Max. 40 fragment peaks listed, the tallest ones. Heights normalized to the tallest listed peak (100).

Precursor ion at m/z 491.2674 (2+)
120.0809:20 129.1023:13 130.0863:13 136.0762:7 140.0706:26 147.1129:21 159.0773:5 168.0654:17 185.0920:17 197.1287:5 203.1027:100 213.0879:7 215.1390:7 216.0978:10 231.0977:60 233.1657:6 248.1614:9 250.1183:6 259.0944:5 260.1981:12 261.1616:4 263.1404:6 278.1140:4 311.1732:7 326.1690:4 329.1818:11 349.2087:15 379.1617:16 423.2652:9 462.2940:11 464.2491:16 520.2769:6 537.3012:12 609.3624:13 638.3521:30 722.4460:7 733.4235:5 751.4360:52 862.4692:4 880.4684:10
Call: TELTNYIK
Confidence: near certain, 99%
Alternative assignments: none found
Mods: none; Calculated monoisotopic mass: 980.5179 Da; Precursor mass error: +2.4 ppm; Matched intensity: 71%; Backbone bonds with an ion: 7 of 7; Order not fixed by the main ion series: none
Ion assignments:
147.11 y1
260.20 y2
423.27 y3
537.30 y4
638.35 y5
751.44 y6
880.47 y7
231.10 b2
129.10 y1-H2O
130.09 y1-NH3
520.28 y4-NH3
733.42 y6-H2O
862.47 y7-H2O
213.09 b2-H2O
326.17 b3-H2O
203.10 a2
197.13 int LT-H2O
215.14 int LT
216.10 int TN
250.12 int NY-CO
278.11 int NY
311.17 int LTN-H2O
329.18 int LTN
379.16 int TNY
136.08 immonium Y

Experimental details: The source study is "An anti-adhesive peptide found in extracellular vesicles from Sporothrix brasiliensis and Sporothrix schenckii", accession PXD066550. The analysed material came from Sporothrix sp. Protease used: trypsin. Mass spectrometer Orbitrap Exploris 480, fragmentation HCD.